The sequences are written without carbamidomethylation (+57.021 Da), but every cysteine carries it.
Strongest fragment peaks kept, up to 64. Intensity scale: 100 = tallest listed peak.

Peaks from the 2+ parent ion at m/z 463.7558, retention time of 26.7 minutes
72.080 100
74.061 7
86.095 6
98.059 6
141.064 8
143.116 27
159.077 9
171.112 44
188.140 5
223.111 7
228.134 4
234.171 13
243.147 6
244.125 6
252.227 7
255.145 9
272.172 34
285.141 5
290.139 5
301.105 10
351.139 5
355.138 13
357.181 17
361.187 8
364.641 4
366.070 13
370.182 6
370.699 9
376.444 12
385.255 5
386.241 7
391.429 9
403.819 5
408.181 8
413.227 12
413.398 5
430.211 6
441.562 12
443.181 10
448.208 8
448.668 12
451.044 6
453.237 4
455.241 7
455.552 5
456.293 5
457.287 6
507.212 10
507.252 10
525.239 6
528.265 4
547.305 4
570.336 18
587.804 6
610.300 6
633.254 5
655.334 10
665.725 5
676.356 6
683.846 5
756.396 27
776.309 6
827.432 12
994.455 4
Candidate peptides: {"VAGENAIPR": "99%"}
Matched intensity: 48%
Cleavages seen: 7 of 8
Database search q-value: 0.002
Organism: Haloferax mediterranei
Precursor neutral mass: 925.497 Da
Order taken from the database: P8-R9
Explained peaks: {"imm(V)": 72.08, "imm(L/I)": 86.10, "a2": 143.12, "b2": 171.11, "b3": 228.13, "y2-NH3": 255.15, "y2": 272.17, "b4": 357.18, "y3": 385.26, "parent-NH3(2+)": 455.24, "y4": 456.29, "b6-NH3": 525.24, "y5": 570.34, "b7": 655.33, "y7": 756.40, "y8": 827.43}

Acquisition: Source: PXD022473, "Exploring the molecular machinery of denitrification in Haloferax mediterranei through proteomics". The sample was obtained from Haloferax mediterranei ATCC 33500. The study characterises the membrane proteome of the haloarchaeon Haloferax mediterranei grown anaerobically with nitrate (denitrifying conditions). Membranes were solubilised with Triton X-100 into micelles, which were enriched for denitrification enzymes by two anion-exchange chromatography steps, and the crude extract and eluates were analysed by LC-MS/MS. Sample details: strain: R-4 (ATCC 33500); material: membrane fraction (detergent micelles); genotype: wild type; treatment: anaerobic with 50 mM nitrate (denitrifying); time: 6 days anaerobic incubation; medium: 20% salt water with 0.5% yeast extract; extract: Triton X-100 solubilised membrane proteins; method: reversed-phase peptide LC, positive ESI QTOF, Auto MS/MS. The protein sample was treated with trypsin for digestion. MS2 fragmentation method: CID.